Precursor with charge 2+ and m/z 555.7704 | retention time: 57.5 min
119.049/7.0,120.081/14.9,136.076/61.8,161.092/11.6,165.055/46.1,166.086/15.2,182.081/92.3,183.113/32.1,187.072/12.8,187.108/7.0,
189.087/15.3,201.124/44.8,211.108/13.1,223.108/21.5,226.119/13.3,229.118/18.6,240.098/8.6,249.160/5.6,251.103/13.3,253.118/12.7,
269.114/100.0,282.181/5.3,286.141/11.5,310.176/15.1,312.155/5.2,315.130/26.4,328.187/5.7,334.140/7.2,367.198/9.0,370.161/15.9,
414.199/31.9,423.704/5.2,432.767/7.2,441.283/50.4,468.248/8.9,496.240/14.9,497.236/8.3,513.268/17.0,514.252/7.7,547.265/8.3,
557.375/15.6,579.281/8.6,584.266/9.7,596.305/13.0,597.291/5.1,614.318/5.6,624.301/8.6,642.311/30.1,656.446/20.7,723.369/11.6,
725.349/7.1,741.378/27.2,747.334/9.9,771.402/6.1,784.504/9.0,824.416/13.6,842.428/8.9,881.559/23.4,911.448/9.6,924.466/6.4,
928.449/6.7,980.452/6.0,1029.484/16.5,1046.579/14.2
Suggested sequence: EVVGEQVTSY (99%)
Modifications: none | Elemental formula: C48H75N11O19 | Calculated mass: 1109.5241 Da | Error: +2.0 ppm | Bonds covered: 7 of 9 | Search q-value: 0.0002 | Protein: Cytosolic non-specific dipeptidase (CNDP2, Q96KP4) | Taxon: Homo sapiens | Observed mass: 1109.526 Da | Order not shown by the fragments: E1-V2, G4-E5
Fragment annotation: y1 at 182.08; y2 at 269.11; y3 at 370.16; y5 at 597.29; b2 at 229.12; b3 at 328.19; b5 at 514.25; b6 at 642.31; b7 at 741.38; b8 at 842.43; y2-H2O at 251.10; y5-H2O at 579.28; b2-H2O at 211.11; b3-H2O at 310.18; b4-H2O at 367.20; b5-H2O at 496.24; b6-H2O at 624.30; b7-H2O at 723.37; b8-H2O at 824.42; b9-H2O at 911.45; a2 at 201.12; a6 at 614.32; TS-CO internal at 161.09; GE internal at 187.07; TS internal at 189.09; VGE internal at 286.14; GEQ internal at 315.13; VGEQ internal at 414.20; immonium Y at 136.08
Further peaks fit a co-eluting peptide: ETPQVAVIVR (2+, m/z 556.33): y5 at 557.38; y6 at 656.45; y7 at 784.50; y8 at 881.56

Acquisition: Taxonomy: Homo sapiens. Sample details: material: primary tumor tissue (colon); clinical group: colorectal adenocarcinoma; extract: HLA class I peptides (W6/32 immunoprecipitation). Peptides analyzed as is, no protease digest. MS instrument: Orbitrap Ascend.